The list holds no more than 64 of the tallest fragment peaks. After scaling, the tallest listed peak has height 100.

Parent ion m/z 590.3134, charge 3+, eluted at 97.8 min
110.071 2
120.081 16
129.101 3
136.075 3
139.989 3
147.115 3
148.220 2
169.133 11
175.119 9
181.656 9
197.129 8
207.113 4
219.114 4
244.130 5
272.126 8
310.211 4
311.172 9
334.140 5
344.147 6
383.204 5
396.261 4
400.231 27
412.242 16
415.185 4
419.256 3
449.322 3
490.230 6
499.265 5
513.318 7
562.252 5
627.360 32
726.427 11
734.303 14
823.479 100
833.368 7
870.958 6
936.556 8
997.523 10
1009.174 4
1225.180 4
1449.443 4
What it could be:
1. DGVFADEVIPVNIPQR	99%
Formula: C79H125N21O25 | Mass error: +1.6 ppm | Backbone bonds with an ion: 10 of 15 | Neutral mass: 1767.918 Da
Fragment annotation: y1+ at 175.12, y3+ at 400.23, y4+ at 513.32, y5+ at 627.36, y6+ at 726.43, y7+ at 823.48, y7++ at 412.24, y8+ at 936.56, b3+ at 272.13, b5+ at 490.23, b7+ at 734.30, b8+ at 833.37, y3-NH3+ at 383.20, a3+ at 244.13, int. PV-CO at 169.13, int. PV at 197.13, int. FA at 219.11, int. VIP at 310.21, int. PVN at 311.17, int. FAD at 334.14, int. DEV at 344.15, int. ADEV at 415.19, Imm-F at 120.08

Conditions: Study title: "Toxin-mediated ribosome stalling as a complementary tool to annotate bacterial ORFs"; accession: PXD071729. The sample originates from Mycobacterium tuberculosis H37Rv. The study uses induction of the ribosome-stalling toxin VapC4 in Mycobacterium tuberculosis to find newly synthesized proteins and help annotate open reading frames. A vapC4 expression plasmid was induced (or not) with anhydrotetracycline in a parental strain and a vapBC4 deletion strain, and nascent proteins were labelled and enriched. Proteolysis: trypsin. Data acquired on Orbitrap Eclipse.